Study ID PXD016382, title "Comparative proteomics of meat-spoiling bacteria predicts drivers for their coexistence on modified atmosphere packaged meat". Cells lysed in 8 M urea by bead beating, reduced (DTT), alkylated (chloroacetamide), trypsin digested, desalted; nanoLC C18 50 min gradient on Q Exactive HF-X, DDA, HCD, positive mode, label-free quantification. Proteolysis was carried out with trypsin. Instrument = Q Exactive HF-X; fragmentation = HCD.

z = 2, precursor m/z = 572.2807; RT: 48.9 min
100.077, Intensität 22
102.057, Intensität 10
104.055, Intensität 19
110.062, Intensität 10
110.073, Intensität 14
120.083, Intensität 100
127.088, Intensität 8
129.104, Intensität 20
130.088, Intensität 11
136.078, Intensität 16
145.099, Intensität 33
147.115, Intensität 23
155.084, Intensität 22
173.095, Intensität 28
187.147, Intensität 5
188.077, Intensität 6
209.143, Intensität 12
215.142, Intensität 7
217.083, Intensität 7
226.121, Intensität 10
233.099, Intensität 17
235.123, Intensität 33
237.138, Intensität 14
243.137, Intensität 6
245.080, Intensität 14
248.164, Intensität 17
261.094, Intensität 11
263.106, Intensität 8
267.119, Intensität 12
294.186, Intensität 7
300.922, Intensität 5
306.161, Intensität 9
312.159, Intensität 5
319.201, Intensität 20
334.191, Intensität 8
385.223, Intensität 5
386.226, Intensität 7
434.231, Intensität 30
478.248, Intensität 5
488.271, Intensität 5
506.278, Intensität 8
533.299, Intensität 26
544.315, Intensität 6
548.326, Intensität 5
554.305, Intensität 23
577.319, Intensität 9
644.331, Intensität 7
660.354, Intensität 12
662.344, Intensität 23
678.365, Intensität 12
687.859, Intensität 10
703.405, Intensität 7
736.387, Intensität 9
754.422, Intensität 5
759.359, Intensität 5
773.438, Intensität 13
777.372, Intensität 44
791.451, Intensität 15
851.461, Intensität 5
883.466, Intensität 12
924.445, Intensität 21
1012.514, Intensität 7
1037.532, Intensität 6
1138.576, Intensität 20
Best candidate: MEESLPYFK
Match probability: 99%
Share of listed intensity explained: 30%; Bond coverage: 6 of 8; Source protein: Tetratricopeptide repeat protein (RAK27_06075, A0AAW9JUD1); Position in protein: 27-35
Ions assigned: y1 = 147.115, y2 = 294.186, y4 = 554.305, y6 = 754.422, y7 = 883.466, y8 = 1012.514, b2 = 261.094, y1-H2O = 129.104, y1-NH3 = 130.088, a2 = 233.099, E immonium = 102.057, M immonium = 104.055, F immonium = 120.083, Y immonium = 136.078
Likely also present: ATAPHVTLFDEVDATK/3 at m/z 572.30, with b2 = 173.095, y2 = 248.164, y3 = 319.201, y4 = 434.231, b5 = 478.248, y5 = 533.299, b6 = 577.319, y6 = 662.344, b7 = 678.365, y7 = 777.372, b8 = 791.451, y8 = 924.445, y9 = 1037.532, y10 = 1138.576